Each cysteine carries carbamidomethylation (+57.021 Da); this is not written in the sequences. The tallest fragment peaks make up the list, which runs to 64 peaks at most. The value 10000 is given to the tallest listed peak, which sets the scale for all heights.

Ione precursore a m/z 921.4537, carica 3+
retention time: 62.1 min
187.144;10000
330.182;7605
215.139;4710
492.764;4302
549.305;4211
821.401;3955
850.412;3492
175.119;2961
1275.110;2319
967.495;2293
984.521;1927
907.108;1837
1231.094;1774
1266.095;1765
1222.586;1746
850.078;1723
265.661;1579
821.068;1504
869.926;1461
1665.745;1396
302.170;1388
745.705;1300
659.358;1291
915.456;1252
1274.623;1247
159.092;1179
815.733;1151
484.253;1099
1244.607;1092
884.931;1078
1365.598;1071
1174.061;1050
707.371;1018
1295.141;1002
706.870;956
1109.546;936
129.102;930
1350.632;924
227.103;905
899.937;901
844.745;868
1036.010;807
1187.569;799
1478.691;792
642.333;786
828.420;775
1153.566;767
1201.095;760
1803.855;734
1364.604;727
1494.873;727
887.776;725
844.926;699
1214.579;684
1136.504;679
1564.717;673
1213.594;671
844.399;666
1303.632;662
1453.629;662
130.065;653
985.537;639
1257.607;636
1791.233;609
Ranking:
1. TLSPEFNERFEWELPLDEAQRR, 0.90
Modified residues: none
Formula: C123H184N34O39
Intensity explained: 71%
Protein: Extended synaptotagmin-1 (ESYT1, Q9BSJ8)
Residues: 1032-1053
Observed mass: 2761.339 Da
Ion assignments: 187.144 = a2, 330.182 = y5(2+), 215.139 = b2, 492.764 = y8(2+), 549.305 = y9(2+), 821.401 = y19(3+)+i, 850.412 = y20(3+)+i, 175.119 = y1, 967.495 = y8-NH3, 984.521 = y8, 1231.094 = y19(2+), 1266.095 = y20-NH3(2+), 1222.586 = y19-NH3(2+), 850.078 = y20(3+), 265.661 = y4(2+), 821.068 = y19(3+), 1665.745 = b13, 302.170 = b3, 659.358 = y5, 915.456 = parent-H2O(3+), 1274.623 = y20(2+), 159.092 = W immonium, 484.253 = y8-NH3(2+), 1174.061 = y18-NH3(2+), 707.371 = y11(2+)+i, 706.870 = y11(2+), 1350.632 = b11, 227.103 = internal-PE, 1036.010 = y16-NH3(2+), 642.333 = y5-NH3, 887.776 = y21(3+), 844.926 = y13(2+)

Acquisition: Sample: Homo sapiens. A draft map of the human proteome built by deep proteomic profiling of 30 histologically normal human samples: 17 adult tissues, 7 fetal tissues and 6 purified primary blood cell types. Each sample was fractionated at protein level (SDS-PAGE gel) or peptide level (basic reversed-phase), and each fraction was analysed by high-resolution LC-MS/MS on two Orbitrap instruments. The sample: clinical group: histologically normal; time: fetal; material: ovary; extract: basic reversed-phase peptide fractionation; method: basic reversed-phase fractionation, LTQ Orbitrap Elite; fraction: 23. enzyme=trypsin. Fragmentation type: HCD.